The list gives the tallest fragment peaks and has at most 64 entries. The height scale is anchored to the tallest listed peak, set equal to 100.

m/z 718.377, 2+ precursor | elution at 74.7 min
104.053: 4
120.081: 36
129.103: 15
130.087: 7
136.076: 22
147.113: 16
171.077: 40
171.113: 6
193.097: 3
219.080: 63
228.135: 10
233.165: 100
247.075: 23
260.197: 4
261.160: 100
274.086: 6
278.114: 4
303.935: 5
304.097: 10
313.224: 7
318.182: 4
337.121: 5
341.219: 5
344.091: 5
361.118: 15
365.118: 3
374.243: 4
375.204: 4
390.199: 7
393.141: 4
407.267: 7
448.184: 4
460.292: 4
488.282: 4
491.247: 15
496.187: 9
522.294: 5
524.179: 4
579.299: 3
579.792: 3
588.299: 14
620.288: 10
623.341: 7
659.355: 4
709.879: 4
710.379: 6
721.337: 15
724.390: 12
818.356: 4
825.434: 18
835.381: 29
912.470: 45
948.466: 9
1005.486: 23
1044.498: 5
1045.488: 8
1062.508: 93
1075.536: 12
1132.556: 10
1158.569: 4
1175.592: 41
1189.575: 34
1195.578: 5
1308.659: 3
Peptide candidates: {"LFIGGLNTETNEK": 0.99}
Theoretical neutral mass: 1434.7355 Da | Explained intensity: 59% | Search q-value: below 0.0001 | Precursor neutral mass: 1434.739 Da | Order taken from the database: L1-F2, N11-E12
Fragment assignments: imm. F = 120.081, y1-18 = 129.103, y1-17 = 130.087, y1 = 147.113, IG internal = 171.113, LN internal = 228.135, a2 = 233.165, b2 = 261.160, FIG internal = 318.182, IGGL internal = 341.219, b3 = 374.243, FIGG internal = 375.204, y3 = 390.199, y4 = 491.247, y11-18^2 = 579.299, y11-17^2 = 579.792, y11^2 = 588.299, y5 = 620.288, y6 = 721.337, y7-17 = 818.356, y7 = 835.381, y8 = 948.466, y9 = 1005.486, y10-18 = 1044.498, y10-17 = 1045.488, y10 = 1062.508, y11-17 = 1158.569, y11 = 1175.592
Likely co-fragmented peptide: DMGGYSTTTDFIK (2+, m/z 718.32): b2 = 247.075, y2 = 260.197, b3 = 304.097, b4 = 361.118, y3 = 407.267, y4 = 522.294, b5 = 524.179, y5 = 623.341, y6 = 724.390, y7 = 825.434, y8 = 912.470, y9 = 1075.536, y10 = 1132.556, y11 = 1189.575

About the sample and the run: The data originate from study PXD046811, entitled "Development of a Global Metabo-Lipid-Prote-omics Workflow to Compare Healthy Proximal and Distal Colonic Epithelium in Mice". The sample analysed here came from Mus musculus. The proteins were cleaved with trypsin. Instrument and fragmentation method: Q Exactive HF-X, HCD.